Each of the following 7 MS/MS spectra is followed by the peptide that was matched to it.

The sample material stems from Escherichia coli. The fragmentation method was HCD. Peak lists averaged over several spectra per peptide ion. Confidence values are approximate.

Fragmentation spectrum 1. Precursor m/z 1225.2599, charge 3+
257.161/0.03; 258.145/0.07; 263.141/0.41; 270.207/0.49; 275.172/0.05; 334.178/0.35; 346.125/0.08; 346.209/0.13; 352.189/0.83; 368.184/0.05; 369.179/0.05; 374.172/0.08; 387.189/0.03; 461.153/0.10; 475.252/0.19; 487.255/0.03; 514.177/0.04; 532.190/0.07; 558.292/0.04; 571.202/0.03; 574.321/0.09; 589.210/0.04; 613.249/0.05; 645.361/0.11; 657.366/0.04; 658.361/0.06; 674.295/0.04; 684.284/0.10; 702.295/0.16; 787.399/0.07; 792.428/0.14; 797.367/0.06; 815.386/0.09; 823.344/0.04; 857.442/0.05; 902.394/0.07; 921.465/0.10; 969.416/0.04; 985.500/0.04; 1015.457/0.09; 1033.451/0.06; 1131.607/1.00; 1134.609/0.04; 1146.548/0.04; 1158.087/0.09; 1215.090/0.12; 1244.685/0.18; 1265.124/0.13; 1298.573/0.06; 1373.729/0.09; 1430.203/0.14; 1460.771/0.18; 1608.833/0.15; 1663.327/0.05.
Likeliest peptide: GISEEDAISMIVN(deam)GFC(cam)KDVFSELPLEFAVEAQK
Confidence: 0.99
Calculated monoisotopic mass: 3672.7579 Da | Bonds covered: 18 of 32
Fragment matches: {"y2 +QK": 275.172, "y3 +A": 346.209, "y4 +E": 475.252, "y5 +V": 574.321, "y6 +A": 645.361, "y7 +F": 792.428, "y8 +E": 921.465, "y10 +PL": 1131.607, "y11 +L": 1244.685, "y12 +E": 1373.729, "y13 +S": 1460.771, "y21^2": 1215.090, "y25^2": 1430.203, "b3 +GIS": 258.145, "b4 +E": 387.189, "b7 +EDA": 702.295, "b8 +I": 815.386, "b10 +SM": 1033.451, "b11 +I": 1146.548, "y2-H2O": 257.161, "b4-H2O": 369.179, "b6-H2O": 613.249, "b7-H2O": 684.284, "b8-H2O": 797.367, "a7": 674.295, "internal VFS": 334.178, "internal SEE": 346.125, "internal SEED": 461.153, "internal PLEF": 487.255, "internal PLEFA": 558.292, "internal PLEFAV": 657.366}

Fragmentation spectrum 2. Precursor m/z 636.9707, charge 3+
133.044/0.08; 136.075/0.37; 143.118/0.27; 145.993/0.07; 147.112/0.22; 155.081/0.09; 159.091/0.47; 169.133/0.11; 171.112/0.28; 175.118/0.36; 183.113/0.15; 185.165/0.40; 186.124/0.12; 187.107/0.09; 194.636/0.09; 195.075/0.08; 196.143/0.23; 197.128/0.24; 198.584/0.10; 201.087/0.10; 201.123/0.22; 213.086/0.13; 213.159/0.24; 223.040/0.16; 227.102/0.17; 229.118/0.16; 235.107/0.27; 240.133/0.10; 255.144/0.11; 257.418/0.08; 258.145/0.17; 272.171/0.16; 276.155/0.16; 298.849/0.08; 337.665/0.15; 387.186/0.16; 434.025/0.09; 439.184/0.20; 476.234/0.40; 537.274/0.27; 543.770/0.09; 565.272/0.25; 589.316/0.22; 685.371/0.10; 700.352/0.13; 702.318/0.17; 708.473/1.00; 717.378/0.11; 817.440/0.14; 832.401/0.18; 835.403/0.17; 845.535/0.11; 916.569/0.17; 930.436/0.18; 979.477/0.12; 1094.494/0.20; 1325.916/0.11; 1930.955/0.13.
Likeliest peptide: GKTNDWLDFDQLAEEK
Confidence: 0.99
Calculated monoisotopic mass: 1907.8901 Da | Bonds covered: 10 of 15
Fragment matches: {"y1 +K": 147.112, "y2 +E": 276.155, "y4 +AE": 476.234, "y5 +L": 589.316, "y6 +Q": 717.378, "y7 +D": 832.401, "y8 +F": 979.477, "y9 +D": 1094.494, "b2 +GK": 186.124, "b6": 702.318, "b8 +LD": 930.436, "y2-H2O": 258.145, "y3-H2O": 387.186, "y6-NH3": 700.352, "Imm-W": 159.091}

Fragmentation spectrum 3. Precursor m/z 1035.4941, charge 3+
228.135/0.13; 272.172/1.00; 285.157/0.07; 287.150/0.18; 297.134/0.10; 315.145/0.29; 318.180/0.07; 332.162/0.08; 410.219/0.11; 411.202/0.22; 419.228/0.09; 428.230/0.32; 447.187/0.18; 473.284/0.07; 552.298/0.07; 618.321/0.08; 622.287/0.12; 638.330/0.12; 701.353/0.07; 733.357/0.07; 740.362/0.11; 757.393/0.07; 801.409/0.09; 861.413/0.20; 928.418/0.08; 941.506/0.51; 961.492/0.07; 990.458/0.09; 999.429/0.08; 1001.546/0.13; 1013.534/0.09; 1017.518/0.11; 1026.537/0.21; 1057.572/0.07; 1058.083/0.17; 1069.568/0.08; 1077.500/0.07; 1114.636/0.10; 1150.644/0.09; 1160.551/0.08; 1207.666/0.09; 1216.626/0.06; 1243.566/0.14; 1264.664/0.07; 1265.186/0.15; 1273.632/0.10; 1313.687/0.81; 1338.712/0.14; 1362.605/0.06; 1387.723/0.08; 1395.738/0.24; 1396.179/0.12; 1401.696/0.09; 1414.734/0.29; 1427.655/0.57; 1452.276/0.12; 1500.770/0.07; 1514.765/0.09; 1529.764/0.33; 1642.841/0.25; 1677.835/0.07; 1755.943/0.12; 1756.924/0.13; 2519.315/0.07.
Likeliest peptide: GVQLTYEHTMLQLYPSPFATC(cam)DFMVR
Confidence: 0.90
Calculated monoisotopic mass: 3103.4606 Da | Bonds covered: 10 of 25
Fragment matches: {"y4": 552.298, "y7 +TC(cam)D": 928.418, "y8 +A": 999.429, "y10 +PF": 1243.566, "y10^2": 622.287, "y12 +PS": 1427.655, "b3 +GVQ": 285.157, "b10": 1160.551, "b11 +L": 1273.632, "b12 +Q": 1401.696, "b12^2": 701.353, "b13 +L": 1514.765, "b14 +Y": 1677.835}

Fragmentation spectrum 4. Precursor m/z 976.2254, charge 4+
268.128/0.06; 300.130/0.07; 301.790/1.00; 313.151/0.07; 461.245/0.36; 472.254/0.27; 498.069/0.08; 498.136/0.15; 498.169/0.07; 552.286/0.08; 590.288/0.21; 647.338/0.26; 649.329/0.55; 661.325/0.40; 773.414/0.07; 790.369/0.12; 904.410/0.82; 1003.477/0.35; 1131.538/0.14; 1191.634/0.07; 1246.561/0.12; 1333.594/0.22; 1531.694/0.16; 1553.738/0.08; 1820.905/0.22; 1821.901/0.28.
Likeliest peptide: GNQNDASTELNLSHILIPLPENPTSDQVNEAESQAR
Confidence: 0.90
Calculated monoisotopic mass: 3900.8726 Da | Bonds covered: 12 of 35
Fragment matches: {"y4": 461.245, "y5 +E": 590.288, "y6 +A": 661.325, "y7 +E": 790.369, "y8 +N": 904.410, "y9 +V": 1003.477, "y10 +Q": 1131.538, "y11 +D": 1246.561, "y12 +S": 1333.594, "y14 +PT": 1531.694, "b3 +GNQ": 300.130, "b17": 1820.905, "internal NPT": 313.151, "b17 13C": 1821.901}

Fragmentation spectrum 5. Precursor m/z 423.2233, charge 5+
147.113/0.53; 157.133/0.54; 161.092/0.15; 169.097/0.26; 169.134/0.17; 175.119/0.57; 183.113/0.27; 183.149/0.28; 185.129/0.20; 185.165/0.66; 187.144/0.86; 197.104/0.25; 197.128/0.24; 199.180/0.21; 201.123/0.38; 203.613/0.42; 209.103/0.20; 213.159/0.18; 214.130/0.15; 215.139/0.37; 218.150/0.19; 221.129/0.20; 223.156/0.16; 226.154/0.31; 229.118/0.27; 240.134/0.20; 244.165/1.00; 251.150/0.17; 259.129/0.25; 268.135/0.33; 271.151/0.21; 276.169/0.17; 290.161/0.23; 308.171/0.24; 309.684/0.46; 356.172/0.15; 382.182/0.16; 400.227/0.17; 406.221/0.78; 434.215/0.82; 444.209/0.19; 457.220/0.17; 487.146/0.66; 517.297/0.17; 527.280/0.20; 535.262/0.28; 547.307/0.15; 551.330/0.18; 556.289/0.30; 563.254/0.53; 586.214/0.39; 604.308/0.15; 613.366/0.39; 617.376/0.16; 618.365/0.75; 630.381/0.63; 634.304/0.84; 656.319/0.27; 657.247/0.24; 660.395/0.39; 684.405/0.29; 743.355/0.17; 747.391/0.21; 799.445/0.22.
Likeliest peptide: GRGYEPAEKDPITFHAVPK
Confidence: 0.90
Calculated monoisotopic mass: 2111.0800 Da | Bonds covered: 8 of 18
Fragment matches: {"y1 +K": 147.113, "y2 +P": 244.165, "y5 +HAV": 551.330, "y5^2": 276.169, "y7 +TF": 799.445, "y7^2": 400.227, "b2 +GR": 214.130, "b3 +G": 271.151, "b4 +Y": 434.215, "b5 +E": 563.254, "y2-H2O": 226.154, "b2-NH3": 197.104, "a4": 406.221, "a5": 535.262, "internal HAV": 308.171, "internal FHA": 356.172, "internal AEKD": 444.209, "internal TFHA": 457.220}

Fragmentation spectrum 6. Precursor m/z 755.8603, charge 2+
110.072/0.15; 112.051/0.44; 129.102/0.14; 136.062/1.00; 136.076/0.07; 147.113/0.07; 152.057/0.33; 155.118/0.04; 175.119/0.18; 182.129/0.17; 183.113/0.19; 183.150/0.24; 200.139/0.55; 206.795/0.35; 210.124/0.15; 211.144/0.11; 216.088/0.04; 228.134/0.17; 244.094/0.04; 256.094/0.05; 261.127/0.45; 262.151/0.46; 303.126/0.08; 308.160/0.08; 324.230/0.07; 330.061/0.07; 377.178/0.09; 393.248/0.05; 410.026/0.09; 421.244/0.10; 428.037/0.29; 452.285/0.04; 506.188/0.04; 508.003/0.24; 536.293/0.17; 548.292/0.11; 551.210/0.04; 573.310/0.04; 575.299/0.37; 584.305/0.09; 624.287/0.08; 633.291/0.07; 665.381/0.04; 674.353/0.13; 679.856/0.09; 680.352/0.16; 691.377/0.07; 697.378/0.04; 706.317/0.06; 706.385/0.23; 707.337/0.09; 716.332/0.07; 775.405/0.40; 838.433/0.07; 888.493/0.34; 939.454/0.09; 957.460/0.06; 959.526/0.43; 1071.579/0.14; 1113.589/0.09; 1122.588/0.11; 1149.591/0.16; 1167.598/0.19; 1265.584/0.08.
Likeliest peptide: GSEN(deam)YALTTNQGVR
Confidence: 0.99
Calculated monoisotopic mass: 1509.7060 Da | Bonds covered: 7 of 13
Fragment matches: {"y1 +R": 175.119, "y5": 573.310, "y6 +T": 674.353, "y7 +T": 775.405, "y8 +L": 888.493, "y9 +A": 959.526, "y10 +Y": 1122.588, "b3-H2O": 256.094, "Imm-Y": 136.076}

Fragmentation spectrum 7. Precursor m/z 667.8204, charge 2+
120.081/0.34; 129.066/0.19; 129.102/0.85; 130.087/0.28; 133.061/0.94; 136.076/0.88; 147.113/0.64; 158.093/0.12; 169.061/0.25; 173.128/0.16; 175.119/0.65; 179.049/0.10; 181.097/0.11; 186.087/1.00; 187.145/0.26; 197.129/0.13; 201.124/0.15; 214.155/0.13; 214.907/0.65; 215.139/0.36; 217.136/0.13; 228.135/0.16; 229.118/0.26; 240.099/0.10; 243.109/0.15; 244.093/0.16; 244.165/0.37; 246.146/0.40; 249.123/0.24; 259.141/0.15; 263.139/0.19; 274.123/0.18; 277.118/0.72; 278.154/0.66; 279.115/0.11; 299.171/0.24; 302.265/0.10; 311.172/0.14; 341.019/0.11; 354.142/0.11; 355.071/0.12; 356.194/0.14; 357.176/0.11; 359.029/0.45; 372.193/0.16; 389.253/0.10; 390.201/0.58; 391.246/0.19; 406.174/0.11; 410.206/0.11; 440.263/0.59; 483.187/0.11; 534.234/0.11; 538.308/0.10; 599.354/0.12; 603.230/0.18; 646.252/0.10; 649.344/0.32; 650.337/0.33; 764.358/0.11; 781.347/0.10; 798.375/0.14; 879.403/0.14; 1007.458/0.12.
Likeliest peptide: GQIQENQYQLN
Confidence: 0.99
Calculated monoisotopic mass: 1333.6262 Da | Bonds covered: 5 of 10
Fragment matches: {"y1 +N": 133.061, "y2 +L": 246.146, "b2 +GQ": 186.087, "b3 +I": 299.171, "b7": 798.375, "y2-H2O": 228.135, "y2-NH3": 229.118, "y3-H2O": 356.194, "y3-NH3": 357.176, "b2-NH3": 169.061, "b4-NH3": 410.206, "b7-NH3": 781.347, "a2": 158.093, "internal NQY": 406.174, "internal NQYQ": 534.234, "Imm-Y": 136.076}